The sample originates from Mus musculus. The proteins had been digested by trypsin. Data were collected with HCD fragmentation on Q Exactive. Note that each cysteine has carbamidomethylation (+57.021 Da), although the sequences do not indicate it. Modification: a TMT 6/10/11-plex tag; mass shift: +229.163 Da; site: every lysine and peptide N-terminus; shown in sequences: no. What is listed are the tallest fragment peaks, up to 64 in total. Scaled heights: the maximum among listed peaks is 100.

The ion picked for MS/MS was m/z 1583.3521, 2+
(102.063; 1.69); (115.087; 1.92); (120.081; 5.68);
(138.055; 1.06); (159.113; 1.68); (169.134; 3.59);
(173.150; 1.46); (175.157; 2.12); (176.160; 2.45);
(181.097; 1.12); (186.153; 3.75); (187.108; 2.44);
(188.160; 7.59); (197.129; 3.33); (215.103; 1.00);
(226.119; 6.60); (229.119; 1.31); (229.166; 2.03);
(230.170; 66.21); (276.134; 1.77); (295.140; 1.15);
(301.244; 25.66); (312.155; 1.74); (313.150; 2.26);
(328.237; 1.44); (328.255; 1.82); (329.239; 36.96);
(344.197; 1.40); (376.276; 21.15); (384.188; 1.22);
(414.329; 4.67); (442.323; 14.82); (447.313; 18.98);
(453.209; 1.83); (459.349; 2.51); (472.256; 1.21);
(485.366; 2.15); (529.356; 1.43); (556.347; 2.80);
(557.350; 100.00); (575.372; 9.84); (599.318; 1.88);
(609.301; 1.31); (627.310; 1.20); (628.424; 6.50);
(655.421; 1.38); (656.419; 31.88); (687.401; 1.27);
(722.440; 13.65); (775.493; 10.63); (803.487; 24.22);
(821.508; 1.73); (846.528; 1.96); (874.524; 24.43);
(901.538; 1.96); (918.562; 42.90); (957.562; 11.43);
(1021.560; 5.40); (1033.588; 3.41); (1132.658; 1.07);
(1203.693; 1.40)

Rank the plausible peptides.
VIDVFAM[+15.9949]PQSGTGVSVEAVDPVFQAK
Confidence in the match: 0.99
Lower-ranked matches: none found

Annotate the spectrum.
m/z 120.081: immonium F
m/z 159.113: int. VS-CO
m/z 169.134: int. PV-CO
m/z 187.108: int. VS
m/z 197.129: int. PV
m/z 215.103: int. DV
m/z 226.119: int. PQ
m/z 229.119: int. ID
m/z 230.170: intact tag
m/z 276.134: int. FQ
m/z 295.140: int. PQS-H2O
m/z 301.244: a1
m/z 312.155: int. VDP
m/z 313.150: int. PQS
m/z 329.239: b1
m/z 344.197: int. PVF
m/z 376.276: y1
m/z 414.329: a2
m/z 442.323: b2
m/z 447.313: y2
m/z 472.256: int. PVFQ
m/z 529.356: a3
m/z 557.350: b3
m/z 575.372: y3
m/z 628.424: a4
m/z 656.419: b4
m/z 722.440: y4
m/z 775.493: a5
m/z 803.487: b5
m/z 821.508: y5
m/z 846.528: a6
m/z 874.524: b6
m/z 901.538: y6-NH3
m/z 918.562: y6
m/z 957.562: b7-CH4SO
m/z 1021.560: b7
m/z 1033.588: y7
m/z 1132.658: y8
m/z 1203.693: y9

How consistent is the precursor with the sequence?
The deviation from the calculated m/z of 1583.3489 is +2.0 ppm.

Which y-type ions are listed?
y1, y2, y3, y4, y5, y6, y7, y8 and y9.

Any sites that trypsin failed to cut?
No, none.

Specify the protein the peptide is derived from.
26S proteasome non-ATPase regulatory subunit 14 (Psmd14, O35593), residues 69 to 94.